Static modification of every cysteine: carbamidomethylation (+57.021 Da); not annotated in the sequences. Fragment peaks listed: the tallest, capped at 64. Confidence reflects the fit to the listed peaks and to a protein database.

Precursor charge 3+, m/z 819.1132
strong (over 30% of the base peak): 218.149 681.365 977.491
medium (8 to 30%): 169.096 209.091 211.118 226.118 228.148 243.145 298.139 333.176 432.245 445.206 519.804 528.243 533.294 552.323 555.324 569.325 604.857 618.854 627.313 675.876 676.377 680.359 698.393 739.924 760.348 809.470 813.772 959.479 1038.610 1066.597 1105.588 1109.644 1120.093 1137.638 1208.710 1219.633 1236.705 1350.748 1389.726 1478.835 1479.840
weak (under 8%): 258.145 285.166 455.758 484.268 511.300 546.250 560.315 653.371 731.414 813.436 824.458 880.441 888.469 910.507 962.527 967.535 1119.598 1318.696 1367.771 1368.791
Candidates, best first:
1. ARGPGLEKTGVAVNKPAEFTVDAK (very high)
Chemical formula: C108H179N31O34
Monoisotopic mass: 2454.3231 Da
Cleavages seen: 17 of 23
Source protein: Filamin-A (FLNA, P21333)
Protein positions: 677-700
Neutral mass: 2454.318 Da
Order not fixed by the main ion series: A1-R2, P4-L6, K8-T9, A17-E18, A23-K24
Annotation: 977.491 [y9]; 218.149 [y2]; 681.365 [b7]; 739.924 [b15++]; 243.145 [int(NK)]; 569.325 [b12++]; 1219.633 [y11]; 333.176 [y3]; 1236.705 [b13]; 1208.710 [a13]; 298.139 [int(PAE)]; 1137.638 [b12]; 552.323 [b6]; 533.294 [y5]; 618.854 [b13++]; 1038.610 [a11]; 680.359 [y6]; 1120.093 [b22++ 13C]; 211.118 [b2-NH3]; 676.377 [b14++ 13C]; 1105.588 [y10]; 675.876 [b14++]; 1350.748 [b14]; 445.206 [int(PAEF)]; 813.772 [precursor-NH3+++ 13C]; 432.245 [y4]; 1066.597 [b11]; 1389.726 [y13]; 1109.644 [a12]; 169.096 [int(PA)]; 959.479 [y9-H2O]; 1479.840 [b15 13C]; 1478.835 [b15]; 228.148 [b2]; 731.414 [b15-NH3++]; 880.441 [y8]; 1318.696 [y12]; 1119.598 [b22++]; 967.535 [b10]; 455.758 [b9++]; 653.371 [a7]; 560.315 [b12-H2O++]; 910.507 [b9]; 484.268 [b10++]; 285.166 [b3]; 813.436 [precursor-NH3+++]; 258.145 [y5-H2O++]

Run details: The sample comes from Homo sapiens. Sample conditions: clinical group: rheumatoid arthritis; material: CD14+ monocytes; method: LC-MS/MS Q Exactive. Peptides were generated by digestion with trypsin. Fragmented by HCD.